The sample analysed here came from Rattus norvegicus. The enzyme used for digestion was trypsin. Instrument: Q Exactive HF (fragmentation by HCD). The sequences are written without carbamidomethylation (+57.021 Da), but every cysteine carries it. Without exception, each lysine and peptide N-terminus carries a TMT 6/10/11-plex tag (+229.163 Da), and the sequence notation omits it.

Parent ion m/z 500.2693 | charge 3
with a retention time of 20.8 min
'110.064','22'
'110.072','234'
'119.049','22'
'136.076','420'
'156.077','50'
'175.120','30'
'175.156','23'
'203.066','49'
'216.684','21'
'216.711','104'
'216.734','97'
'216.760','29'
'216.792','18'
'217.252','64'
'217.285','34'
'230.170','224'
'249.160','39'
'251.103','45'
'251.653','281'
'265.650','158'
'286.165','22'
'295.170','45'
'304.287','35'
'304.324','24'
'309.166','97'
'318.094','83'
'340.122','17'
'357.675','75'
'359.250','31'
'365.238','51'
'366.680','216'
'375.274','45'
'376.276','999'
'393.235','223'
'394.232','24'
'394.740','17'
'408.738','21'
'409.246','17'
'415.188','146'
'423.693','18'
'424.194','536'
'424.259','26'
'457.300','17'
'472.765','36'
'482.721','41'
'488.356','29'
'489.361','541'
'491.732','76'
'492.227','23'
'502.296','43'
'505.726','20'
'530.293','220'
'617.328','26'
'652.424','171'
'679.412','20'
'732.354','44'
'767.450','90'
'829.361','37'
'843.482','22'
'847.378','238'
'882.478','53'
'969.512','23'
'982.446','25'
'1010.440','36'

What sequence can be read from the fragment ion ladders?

Precursor neutral mass is 1497.786 Da (m/z 500.2693, charge state 3+).

The y series goes from the C-terminus, and its starting value is water plus a proton (19.018):
y1 376.276: +357.258 = K(+229.16)
y2 489.361: +113.085 = L/I
y3 652.424: +163.063 = Y
y4 767.450: +115.026 = D
y5 882.478: +115.028 = D
y6 969.512: +87.034 = S
From the final y ion to the whole peptide (MH+): 529.28 = a gap that fits H + Y, or N + W, after taking off the terminal +229.16 (order open)

The b series goes from the N-terminus, and its starting value is a proton (1.007):
b1 393.235: +392.228 = Y with the terminal +229.16
b2 530.293: +137.058 = H
b3 617.328: +87.035 = S
b4 732.354: +115.026 = D
b5 847.378: +115.024 = D
b6 1010.440: +163.062 = Y
From the end of the b ladder to the whole peptide (MH+, less water): 470.34 = a gap that fits K(+229.16) + L/I (order open)

Sequence matched: YHSDDYIK (theoretical mass 1497.787 Da). Note that the steps do not separate L from I.

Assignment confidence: confident
Identified fragments:
- y(1), 376.276
- y(2), 489.361
- y(3), 652.424
- y(4), 767.450
- y(5), 882.478
- y(6), 969.512
- b(1), 393.235
- b(2), 530.293
- b(2) 2+, 265.650
- b(3), 617.328
- b(3) 2+, 309.166
- b(4), 732.354
- b(4) 2+, 366.680
- b(5), 847.378
- b(5) 2+, 424.194
- b(6), 1010.440
- b(6) 2+, 505.726
- y(1)-NH3, 359.250
- b(4)-H2O 2+, 357.675
- b(5)-H2O 2+, 415.188
- a(1), 365.238
- a(2), 502.296
- a(6), 982.446
- int. SD, 203.066
- int. SDD, 318.094
- imm H, 110.072
- imm Y, 136.076
- tag ion, 230.170